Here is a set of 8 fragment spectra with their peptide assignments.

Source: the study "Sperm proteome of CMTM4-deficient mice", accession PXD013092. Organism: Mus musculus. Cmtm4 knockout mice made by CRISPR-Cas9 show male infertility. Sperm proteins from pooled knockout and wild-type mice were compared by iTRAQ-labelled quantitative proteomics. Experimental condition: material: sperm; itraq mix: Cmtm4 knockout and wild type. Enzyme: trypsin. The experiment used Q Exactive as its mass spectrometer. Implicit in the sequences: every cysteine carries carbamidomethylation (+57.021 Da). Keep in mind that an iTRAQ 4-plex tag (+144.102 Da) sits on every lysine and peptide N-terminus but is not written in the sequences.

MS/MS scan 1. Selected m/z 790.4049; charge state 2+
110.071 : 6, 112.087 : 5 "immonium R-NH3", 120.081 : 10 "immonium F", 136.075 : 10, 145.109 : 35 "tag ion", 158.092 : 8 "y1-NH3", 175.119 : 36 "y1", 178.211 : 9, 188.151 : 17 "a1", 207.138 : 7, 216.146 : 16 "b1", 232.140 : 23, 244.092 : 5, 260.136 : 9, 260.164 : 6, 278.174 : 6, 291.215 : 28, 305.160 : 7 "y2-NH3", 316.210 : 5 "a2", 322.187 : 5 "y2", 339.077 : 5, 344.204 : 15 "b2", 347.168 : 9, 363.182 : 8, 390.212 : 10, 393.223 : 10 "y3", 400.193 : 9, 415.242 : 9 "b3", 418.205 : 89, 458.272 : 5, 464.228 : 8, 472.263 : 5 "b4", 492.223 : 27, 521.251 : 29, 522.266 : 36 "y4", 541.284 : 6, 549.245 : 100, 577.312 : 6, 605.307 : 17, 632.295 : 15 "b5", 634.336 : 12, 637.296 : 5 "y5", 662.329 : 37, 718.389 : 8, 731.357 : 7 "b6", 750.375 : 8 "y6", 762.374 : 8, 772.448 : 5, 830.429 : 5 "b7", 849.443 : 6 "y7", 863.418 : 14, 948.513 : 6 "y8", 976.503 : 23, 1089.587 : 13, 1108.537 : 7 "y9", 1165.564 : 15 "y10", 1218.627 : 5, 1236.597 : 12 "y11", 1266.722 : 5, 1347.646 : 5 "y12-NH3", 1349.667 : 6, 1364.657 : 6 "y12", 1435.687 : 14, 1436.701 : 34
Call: AQAGCVVLDEAFR, probability 99%

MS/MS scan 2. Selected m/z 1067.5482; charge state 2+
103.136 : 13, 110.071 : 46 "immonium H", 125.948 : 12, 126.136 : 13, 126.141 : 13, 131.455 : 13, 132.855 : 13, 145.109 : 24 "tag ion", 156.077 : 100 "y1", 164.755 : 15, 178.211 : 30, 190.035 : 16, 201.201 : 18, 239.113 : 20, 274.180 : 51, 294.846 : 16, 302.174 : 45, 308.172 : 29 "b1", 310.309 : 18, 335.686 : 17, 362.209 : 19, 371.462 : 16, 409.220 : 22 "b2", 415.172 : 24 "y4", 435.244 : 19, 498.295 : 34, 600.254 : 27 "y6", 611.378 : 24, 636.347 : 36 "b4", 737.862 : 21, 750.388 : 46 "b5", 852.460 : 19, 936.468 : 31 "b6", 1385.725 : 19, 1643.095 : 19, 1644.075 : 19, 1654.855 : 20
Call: YTLNNWLATVTLGQAGMH, probability 90%

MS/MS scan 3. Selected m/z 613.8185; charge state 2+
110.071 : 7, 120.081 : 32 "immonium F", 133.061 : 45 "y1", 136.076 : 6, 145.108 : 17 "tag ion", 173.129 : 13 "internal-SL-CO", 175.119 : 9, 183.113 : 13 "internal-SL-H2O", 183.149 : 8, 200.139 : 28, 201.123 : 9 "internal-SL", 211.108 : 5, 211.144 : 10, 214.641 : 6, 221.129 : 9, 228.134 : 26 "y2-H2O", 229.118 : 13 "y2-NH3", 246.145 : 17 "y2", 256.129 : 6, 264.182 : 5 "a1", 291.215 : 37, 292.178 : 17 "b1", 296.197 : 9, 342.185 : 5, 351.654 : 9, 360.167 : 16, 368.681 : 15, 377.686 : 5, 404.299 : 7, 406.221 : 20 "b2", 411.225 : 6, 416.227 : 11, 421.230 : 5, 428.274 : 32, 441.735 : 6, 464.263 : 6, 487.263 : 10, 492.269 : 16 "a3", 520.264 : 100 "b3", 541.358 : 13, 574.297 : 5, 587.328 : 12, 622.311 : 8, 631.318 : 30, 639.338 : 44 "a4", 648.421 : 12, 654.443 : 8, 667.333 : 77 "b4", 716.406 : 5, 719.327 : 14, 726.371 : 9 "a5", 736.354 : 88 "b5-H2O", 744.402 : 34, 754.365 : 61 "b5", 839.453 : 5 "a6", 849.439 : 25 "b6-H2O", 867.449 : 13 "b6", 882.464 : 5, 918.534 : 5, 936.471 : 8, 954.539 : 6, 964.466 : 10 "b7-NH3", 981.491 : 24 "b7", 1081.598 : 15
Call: FNNFSLNLN, probability 99%

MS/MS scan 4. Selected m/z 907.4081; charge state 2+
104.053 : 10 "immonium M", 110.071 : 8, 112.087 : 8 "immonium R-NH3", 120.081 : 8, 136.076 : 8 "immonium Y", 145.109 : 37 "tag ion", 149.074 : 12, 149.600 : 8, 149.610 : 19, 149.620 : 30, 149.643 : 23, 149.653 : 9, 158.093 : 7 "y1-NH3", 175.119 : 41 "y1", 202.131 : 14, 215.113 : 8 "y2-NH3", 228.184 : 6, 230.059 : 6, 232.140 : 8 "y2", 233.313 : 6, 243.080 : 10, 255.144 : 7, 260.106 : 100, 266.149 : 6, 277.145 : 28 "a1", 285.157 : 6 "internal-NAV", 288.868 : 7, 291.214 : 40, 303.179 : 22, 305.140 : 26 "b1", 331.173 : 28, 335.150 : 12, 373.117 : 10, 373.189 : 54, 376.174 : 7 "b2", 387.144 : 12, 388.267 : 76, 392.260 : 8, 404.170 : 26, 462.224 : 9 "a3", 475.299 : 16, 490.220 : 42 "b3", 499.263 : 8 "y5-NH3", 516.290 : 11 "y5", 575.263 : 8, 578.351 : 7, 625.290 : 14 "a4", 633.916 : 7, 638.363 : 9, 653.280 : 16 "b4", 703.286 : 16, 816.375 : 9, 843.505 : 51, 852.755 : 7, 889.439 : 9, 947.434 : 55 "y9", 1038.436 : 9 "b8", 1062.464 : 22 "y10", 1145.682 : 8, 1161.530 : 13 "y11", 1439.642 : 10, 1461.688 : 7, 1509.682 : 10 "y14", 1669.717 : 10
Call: CANYVN[+0.9840]GNMENAVGR, probability 98%

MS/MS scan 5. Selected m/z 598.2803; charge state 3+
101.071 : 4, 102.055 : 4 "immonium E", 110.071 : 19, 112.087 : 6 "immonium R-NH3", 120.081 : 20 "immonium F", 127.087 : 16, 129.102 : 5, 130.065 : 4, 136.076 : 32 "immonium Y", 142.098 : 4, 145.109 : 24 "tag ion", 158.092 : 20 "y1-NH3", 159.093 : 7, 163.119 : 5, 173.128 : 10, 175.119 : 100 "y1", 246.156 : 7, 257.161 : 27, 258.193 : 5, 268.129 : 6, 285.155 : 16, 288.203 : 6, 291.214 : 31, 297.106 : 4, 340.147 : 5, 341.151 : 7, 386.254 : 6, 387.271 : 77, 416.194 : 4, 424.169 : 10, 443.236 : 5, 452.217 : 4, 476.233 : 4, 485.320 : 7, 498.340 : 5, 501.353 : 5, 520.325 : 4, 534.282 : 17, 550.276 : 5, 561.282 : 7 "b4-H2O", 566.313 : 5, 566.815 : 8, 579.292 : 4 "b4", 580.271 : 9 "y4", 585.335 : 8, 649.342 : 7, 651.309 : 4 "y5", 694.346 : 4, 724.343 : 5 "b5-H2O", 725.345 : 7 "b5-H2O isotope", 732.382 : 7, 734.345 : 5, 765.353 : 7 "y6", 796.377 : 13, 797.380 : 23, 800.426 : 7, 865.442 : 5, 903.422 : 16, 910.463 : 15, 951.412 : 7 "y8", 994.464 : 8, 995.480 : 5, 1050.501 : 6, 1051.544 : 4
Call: M[+15.9949]ISSYVGENAEFER with an M+1 precursor, probability 99%

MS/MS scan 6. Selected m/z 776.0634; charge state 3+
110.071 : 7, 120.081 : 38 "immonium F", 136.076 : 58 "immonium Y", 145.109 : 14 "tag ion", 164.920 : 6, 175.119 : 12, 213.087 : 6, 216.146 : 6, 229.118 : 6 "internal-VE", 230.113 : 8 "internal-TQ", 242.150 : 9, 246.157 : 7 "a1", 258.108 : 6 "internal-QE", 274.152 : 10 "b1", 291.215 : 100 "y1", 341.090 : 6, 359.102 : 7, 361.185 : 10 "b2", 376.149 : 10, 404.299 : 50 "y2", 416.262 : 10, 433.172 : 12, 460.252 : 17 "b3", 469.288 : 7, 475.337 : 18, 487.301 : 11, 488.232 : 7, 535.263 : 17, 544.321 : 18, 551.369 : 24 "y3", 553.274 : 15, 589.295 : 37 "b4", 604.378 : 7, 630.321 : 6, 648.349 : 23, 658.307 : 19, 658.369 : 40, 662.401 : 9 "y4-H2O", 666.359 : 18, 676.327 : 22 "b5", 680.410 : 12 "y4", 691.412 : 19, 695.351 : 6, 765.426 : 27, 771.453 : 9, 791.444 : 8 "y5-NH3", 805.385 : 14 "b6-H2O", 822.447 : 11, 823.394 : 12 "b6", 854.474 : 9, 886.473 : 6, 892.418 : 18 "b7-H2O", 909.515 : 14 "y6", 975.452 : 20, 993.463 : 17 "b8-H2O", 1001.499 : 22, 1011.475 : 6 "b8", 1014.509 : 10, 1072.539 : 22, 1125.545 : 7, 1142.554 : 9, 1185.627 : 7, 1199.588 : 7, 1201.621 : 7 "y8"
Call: ESVESFSTLYETQEFLK with an M+1 precursor, probability 99%

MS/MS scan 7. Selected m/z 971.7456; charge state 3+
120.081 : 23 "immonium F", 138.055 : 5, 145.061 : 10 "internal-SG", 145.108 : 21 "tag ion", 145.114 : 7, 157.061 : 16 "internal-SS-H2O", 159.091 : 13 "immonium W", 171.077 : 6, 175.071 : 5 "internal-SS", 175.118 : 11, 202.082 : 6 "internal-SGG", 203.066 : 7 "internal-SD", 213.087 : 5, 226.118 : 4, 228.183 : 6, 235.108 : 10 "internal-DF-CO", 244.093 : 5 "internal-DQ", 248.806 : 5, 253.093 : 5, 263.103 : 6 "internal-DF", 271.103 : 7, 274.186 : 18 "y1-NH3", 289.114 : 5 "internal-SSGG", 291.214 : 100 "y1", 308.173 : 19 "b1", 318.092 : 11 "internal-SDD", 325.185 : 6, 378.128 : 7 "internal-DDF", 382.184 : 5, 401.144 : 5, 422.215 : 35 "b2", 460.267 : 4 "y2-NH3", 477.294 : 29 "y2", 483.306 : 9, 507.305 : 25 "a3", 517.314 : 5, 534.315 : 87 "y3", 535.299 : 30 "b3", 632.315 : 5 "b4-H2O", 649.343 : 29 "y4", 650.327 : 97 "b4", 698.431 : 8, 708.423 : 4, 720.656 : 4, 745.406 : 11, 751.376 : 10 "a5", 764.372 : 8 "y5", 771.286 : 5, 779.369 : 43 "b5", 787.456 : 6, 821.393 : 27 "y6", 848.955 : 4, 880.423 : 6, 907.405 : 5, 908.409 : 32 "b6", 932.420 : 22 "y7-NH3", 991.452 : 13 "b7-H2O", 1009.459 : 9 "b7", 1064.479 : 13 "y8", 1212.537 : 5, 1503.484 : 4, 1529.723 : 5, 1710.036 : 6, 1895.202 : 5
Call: YNLDEETSSGGSSDDFDQGDN[+0.9840]GWK with an M+1 precursor, probability 90%

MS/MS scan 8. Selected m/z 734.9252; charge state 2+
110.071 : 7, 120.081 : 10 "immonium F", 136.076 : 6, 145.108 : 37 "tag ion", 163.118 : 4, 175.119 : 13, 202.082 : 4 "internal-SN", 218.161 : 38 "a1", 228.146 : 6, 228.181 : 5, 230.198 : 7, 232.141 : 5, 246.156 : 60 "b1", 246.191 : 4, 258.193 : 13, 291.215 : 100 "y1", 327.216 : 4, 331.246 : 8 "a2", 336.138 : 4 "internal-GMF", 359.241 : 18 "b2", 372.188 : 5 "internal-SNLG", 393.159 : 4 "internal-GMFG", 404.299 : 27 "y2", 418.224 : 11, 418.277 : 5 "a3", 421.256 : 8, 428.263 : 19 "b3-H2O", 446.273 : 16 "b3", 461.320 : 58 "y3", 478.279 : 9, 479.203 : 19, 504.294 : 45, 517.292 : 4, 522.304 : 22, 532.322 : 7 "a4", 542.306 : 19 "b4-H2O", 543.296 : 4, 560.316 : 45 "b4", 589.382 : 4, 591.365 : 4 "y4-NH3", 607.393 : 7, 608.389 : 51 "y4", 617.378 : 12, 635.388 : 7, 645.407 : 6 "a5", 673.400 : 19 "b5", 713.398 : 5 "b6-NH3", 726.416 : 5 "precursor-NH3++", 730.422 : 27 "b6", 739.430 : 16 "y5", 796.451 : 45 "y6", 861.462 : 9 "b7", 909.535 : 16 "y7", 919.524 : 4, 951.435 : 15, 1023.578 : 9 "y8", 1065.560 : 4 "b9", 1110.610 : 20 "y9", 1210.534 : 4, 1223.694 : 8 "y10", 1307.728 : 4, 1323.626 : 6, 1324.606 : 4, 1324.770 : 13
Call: TISNLGMFGIK, probability 99%